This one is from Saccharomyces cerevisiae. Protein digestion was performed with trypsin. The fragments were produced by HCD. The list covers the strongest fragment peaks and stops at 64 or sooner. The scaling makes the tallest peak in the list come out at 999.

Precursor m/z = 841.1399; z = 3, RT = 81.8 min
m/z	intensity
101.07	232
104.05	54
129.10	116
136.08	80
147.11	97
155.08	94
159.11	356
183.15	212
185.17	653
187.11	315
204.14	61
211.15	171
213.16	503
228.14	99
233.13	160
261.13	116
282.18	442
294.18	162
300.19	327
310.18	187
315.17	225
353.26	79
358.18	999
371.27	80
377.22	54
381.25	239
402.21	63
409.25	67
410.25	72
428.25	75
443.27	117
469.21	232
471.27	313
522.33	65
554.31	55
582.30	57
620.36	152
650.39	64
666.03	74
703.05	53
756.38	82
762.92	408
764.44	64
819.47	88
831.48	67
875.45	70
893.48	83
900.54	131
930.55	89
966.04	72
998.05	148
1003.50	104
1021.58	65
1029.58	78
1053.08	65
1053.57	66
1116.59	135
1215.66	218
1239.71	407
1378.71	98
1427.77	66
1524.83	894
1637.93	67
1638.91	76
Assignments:
y1 +K: 147.11
y2 +Y: 310.18
y3 +V: 409.25
y4 +L: 522.33
y5 +Q: 650.39
y7 +HL: 900.54
y8 +E: 1029.58
y10 +PL: 1239.71
y10 2+: 620.36
y12 +GM: 1427.77
y13 +P: 1524.83
y13 2+: 762.92
y14 +I: 1637.93
y14 2+: 819.47
y17 2+ +PIM(+15.99): 998.05
b2 +LV: 213.16
b3 +S: 300.19
y1-H2O: 129.10
y18-H2O 2+: 1053.08
y18-NH3 2+: 1053.57
b3-H2O: 282.18
b4-H2O: 381.25
a2: 185.17
internal PG: 155.08
internal VS-CO: 159.11
internal PI-CO: 183.15
internal VS: 187.11
internal PI: 211.15
internal VQ: 228.14
internal IM(+15.99)-CO: 233.13
internal IM(+15.99): 261.13
internal SVQ: 315.17
internal PIM(+15.99): 358.18
internal PIM(+15.99)I: 471.27
immonium Q: 101.07
immonium M: 104.05
immonium Y: 136.08
Proposed peptide: LVSVQPIM(+15.99)IPGMPLEHLQLVYK
Estimated confidence: 99%
Modified residues: oxidation on M8; Chemical formula: C117H193N27O30S2; Error: +5.2 ppm; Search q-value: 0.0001; Observed mass: 2520.398 Da